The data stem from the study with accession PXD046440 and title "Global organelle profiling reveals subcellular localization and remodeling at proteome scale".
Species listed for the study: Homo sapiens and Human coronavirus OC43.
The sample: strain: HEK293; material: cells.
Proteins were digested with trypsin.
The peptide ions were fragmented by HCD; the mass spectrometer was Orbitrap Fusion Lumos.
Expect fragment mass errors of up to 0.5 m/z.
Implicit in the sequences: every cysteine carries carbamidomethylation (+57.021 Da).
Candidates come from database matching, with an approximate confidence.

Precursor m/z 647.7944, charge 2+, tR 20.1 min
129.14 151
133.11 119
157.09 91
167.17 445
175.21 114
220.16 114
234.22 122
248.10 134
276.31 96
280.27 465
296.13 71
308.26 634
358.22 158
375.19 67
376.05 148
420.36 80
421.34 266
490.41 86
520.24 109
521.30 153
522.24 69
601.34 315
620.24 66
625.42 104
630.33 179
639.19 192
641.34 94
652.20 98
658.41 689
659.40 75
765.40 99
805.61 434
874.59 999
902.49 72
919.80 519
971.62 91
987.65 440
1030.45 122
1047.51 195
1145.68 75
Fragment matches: y1 = 175.21, y2 = 276.31, y3 = 375.19, y5 = 601.34, y6 = 658.41, y7 = 805.61, y8 = 919.80, y9 = 1047.51, b2 = 248.10, b3 = 376.05, b4 = 490.41, y1-H2O = 157.09, y6-NH3 = 641.34, y9-NH3 = 1030.45, b5-NH3 = 620.24, a1 = 133.11, a2 = 220.16, b3-H2O or y3-NH3 = 358.22, y6 iso1 = 659.40
First choice: CSQNFGPEVTR
Assignment confidence: 99%
Modified residues: only the fixed ones | Matched intensity: 43% | Source protein: DEP domain-containing protein 1B (DEPDC1B, Q8WUY9) | Position in protein: 59-69 | Protein's organism: Homo sapiens | Order taken from the database: C1-S2, P7-E8